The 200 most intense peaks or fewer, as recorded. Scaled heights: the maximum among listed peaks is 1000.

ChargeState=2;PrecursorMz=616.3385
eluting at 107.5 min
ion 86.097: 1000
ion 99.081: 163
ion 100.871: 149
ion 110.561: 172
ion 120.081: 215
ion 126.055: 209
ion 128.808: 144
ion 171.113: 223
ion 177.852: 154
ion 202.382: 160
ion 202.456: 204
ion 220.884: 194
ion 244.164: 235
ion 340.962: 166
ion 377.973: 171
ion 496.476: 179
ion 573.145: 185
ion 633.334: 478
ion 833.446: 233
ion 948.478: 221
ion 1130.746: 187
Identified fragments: y2 +PK = 244.164, y6 = 633.334, y8 +SL = 833.446, y9 +D = 948.478, b2 +LG = 171.113, immonium L/I = 86.097, immonium F = 120.081
Candidate: LGLDSLGAFNPK
Estimated confidence: good, 90%
PTMs: none; Chemical formula: C56H90N14O17; Mass error: +1.3 ppm; Share of listed intensity explained: 52%; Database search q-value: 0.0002; Measured neutral mass: 1230.662 Da; Residues the ladder does not order: L1-G2, S5-L6, G7-N10, P11-K12

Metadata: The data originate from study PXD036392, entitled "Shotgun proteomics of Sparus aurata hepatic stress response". Material from Sparus aurata was analysed. Digestion: trypsin. Instrument for these spectra: Q Exactive.